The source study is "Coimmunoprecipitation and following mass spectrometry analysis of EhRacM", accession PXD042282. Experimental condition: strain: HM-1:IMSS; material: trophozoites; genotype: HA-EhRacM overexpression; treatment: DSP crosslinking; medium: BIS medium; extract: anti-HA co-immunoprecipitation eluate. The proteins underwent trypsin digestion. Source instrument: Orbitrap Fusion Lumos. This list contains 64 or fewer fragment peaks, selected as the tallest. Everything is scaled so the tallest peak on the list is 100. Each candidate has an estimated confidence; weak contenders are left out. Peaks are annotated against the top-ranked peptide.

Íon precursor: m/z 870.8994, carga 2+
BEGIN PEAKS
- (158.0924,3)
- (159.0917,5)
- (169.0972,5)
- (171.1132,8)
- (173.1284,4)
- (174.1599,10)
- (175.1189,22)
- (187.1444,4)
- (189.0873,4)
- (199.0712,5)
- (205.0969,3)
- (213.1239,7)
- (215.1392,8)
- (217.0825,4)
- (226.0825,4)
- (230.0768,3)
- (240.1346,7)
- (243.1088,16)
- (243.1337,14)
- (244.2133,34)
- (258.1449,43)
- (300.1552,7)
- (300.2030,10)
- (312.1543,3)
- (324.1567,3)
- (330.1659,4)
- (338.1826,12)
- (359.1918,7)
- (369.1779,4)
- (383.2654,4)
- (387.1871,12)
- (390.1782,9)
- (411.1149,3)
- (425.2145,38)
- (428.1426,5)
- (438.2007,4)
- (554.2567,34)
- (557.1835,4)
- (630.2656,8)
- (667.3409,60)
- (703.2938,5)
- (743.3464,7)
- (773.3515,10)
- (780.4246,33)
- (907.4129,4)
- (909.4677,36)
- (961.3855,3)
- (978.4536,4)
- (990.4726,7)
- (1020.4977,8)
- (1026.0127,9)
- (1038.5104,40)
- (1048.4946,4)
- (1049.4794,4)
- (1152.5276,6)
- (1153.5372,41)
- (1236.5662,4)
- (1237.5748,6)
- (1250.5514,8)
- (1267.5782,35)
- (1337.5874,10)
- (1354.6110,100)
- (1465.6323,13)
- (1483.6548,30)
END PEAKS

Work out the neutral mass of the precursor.
1739.784 Da [(m/z − 1.00728) × 2].

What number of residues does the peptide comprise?
Its length is 15 residues.

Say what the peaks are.
  1354.6110 y11
  667.3409 y5
  258.1449 b3
  1153.5372 y9
  1038.5104 y8
  425.2145 y3
  909.4677 y7
  1267.5782 y10
  554.2567 y4
  780.4246 y6
  1483.6548 y12
  175.1189 y1
  243.1337 int(LE)
  1465.6323 y12-H2O
  387.1871 b4
  338.1826 y2
  1337.5874 y11-NH3
  1020.4977 y8-H2O
  1250.5514 y10-NH3
  171.1132 int(GL)
  215.1392 int(LE-CO)
  300.1552 int(GLE)
  359.1918 a4
  240.1346 b3-H2O
  199.0712 int(ES-H2O)
  703.2938 b7
  189.0873 int(ES-CO)
  217.0825 int(ES)
  369.1779 b4-H2O
  330.1659 int(LES)
  230.0768 int(ND)
  312.1543 int(LES-H2O)
  158.0924 y1-NH3

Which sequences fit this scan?
SGLESNDEEILESYR 0.99

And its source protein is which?
Isopentenyl-diphosphate delta-isomerase, putative (EHI_194410, C4LZV4), residues 98 to 112.